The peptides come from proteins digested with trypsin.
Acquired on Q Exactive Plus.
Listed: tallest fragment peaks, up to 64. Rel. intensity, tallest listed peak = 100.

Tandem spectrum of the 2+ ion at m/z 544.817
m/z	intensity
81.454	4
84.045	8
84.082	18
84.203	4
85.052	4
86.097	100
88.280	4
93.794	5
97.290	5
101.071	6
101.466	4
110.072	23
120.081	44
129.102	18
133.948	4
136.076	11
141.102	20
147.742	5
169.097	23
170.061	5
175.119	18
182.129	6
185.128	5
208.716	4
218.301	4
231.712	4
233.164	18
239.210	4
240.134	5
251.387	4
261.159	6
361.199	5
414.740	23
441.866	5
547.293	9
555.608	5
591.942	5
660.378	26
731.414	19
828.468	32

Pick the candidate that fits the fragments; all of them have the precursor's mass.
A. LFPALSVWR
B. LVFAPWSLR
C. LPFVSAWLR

Chosen: A (LFPALSVWR). A count of matched b and y ions gives 8 for A, 1 for B and 2 for C.

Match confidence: 99%
Fragment annotation: 175.119 is y1 +R; 361.199 is y2 +W; 547.293 is y4 +SV; 660.378 is y5 +L; 731.414 is y6 +A; 828.468 is y7 +P; 414.740 is y7^2; 261.159 is b2 +LF; 233.164 is a2; 141.102 is int(PA-CO); 169.097 is int(PA); 185.128 is int(AL); 86.097 is imm(L/I); 120.081 is imm(F)